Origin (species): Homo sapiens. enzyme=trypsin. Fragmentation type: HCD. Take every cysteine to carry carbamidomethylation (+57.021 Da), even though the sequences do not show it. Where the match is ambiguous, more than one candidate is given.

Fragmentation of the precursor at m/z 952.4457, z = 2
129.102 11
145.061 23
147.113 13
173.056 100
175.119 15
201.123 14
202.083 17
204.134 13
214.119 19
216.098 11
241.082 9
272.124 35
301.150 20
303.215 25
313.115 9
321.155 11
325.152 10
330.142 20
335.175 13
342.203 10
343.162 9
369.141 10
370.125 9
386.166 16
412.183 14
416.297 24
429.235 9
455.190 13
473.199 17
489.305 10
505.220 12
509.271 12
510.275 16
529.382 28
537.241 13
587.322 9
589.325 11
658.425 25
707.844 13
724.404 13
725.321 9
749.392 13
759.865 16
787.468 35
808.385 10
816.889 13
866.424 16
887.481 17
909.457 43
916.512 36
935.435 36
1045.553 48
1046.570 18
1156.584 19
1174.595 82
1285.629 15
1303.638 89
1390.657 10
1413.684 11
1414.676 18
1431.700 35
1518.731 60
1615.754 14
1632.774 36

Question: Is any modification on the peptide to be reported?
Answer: Yes, namely carbamylation on the N-terminus.

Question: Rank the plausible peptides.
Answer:
1. [Carbamyl]-EVNSQEEEEEELLRK [near certain, 99%]

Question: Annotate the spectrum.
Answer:
mz,ion
129.102,y1-H2O
145.061,a1
147.113,y1
173.056,b1
202.083,int(NS)
214.119,int(VN)
216.098,int(SQ)
272.124,b2
301.150,int(VNS)
303.215,y2
330.142,int(NSQ)
369.141,b3-NH3
386.166,b3
416.297,y3
455.190,b4-H2O
473.199,b4
529.382,y4
658.425,y5
707.844,y11-NH3^2+
759.865,y12^2+
787.468,y6
816.889,y13^2+
866.424,y14^2+
916.512,y7
1045.553,y8
1156.584,y9-H2O
1174.595,y9
1285.629,y10-H2O
1303.638,y10
1413.684,y11-H2O
1414.676,y11-NH3
1431.700,y11
1518.731,y12
1615.754,y13-NH3
1632.774,y13

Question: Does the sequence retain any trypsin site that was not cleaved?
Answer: The sequence shows 1: after R14.

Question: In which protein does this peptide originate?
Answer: BRCA1-A complex subunit RAP80 (UIMC1, Q96RL1), residues 98 to 112.

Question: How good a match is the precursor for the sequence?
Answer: The expected m/z is 952.4476, making the error -2.0 ppm.